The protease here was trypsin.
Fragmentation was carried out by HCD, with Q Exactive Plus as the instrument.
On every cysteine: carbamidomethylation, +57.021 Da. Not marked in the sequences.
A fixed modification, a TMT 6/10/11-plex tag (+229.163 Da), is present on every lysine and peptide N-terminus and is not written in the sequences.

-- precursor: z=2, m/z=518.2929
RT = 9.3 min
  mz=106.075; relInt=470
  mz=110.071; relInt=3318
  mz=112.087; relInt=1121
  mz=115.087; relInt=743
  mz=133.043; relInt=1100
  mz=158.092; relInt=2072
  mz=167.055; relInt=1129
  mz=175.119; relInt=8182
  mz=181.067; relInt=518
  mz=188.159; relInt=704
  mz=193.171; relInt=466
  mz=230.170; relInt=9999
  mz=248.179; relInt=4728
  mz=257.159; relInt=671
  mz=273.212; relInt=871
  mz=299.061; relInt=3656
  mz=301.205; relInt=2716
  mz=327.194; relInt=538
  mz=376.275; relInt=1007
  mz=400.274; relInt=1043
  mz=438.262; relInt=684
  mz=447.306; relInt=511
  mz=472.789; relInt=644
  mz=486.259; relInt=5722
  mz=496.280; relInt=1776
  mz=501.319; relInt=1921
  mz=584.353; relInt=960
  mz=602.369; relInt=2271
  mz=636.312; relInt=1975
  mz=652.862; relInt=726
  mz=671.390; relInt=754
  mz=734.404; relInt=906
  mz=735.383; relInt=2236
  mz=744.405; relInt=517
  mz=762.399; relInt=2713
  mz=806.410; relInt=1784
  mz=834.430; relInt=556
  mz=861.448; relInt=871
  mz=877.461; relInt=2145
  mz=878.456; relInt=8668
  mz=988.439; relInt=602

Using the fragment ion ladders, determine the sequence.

The precursor appears at m/z 518.2929 with charge 2+; its neutral mass is 1034.571 Da.

y series, read from the C-terminus, beginning at water plus a proton (19.018):
y1 175.119: +156.101 = R
y 636.312: +461.193 = an unread stretch
y 735.383: +99.071 = V
Step from the last y ion to MH+: 300.20 = A with the terminal +229.16

Starting from a proton (1.007), the b series reads from the N-terminus:
b1 301.205: +300.198 = A with the terminal +229.16
b2 400.274: +99.069 = V
b3 501.319: +101.045 = T
b4 602.369: +101.050 = T
b5 762.399: +160.030 = C(+57.02)
From the end of the b ladder to the whole peptide (MH+, less water): 255.17 = a gap consistent with R + V

Across the two ladders, b 762.399 to the complement of y 175.119: 99.07 = V

Matched to AVTTCVR, 1034.575 Da calc.

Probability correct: 99%
Peak identities: 112.087 -> Imm-R-NH3; 133.043 -> Imm-C(cam); 158.092 -> y1-NH3; 175.119 -> y1; 230.170 -> cleaved tag; 257.159 -> y2-NH3; 273.212 -> a1; 301.205 -> b1; 400.274 -> b2; 501.319 -> b3; 584.353 -> b4-H2O; 602.369 -> b4; 636.312 -> y5; 734.404 -> a5; 735.383 -> y6; 762.399 -> b5